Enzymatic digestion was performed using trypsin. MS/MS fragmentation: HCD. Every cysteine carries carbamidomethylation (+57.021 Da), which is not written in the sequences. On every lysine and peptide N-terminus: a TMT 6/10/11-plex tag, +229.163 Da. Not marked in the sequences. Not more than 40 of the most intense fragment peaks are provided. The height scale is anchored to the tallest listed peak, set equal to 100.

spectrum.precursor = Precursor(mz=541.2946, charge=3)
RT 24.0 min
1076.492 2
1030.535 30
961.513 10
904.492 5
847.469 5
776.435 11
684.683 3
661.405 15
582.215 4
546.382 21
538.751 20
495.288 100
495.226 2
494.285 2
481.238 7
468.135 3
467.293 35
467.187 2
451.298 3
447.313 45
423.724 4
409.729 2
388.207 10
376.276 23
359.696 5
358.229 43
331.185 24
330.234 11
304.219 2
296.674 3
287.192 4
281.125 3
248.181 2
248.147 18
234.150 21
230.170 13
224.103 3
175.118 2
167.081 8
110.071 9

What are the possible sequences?
GAHPS[-18.0106]GGADDVAK 0.90

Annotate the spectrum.
376.276 = y1 | 447.313 = y2 | 546.382 = y3 | 661.405 = y4 | 776.435 = y5 | 847.469 = y6 | 904.492 = y7 | 961.513 = y8 | 1030.535 = y9 | 287.192 = b1 | 358.229 = b2 | 495.288 = b3 | 248.147 = b3++ | 296.674 = b4++ | 331.185 = b5++ | 359.696 = b6++ | 388.207 = b7++ | 423.724 = b8++ | 481.238 = b9++ | 1076.492 = b10 | 538.751 = b10++ | 330.234 = a2 | 467.293 = a3 | 167.081 = int PS[-18.0106] | 224.103 = int PS[-18.0106]G | 281.125 = int PS[-18.0106]GG | 467.187 = int PS[-18.0106]GGAD | 110.071 = imm H | 230.170 = cleaved tag

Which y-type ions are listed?
y1, y2, y3, y4, y5, y6, y7, y8 and y9.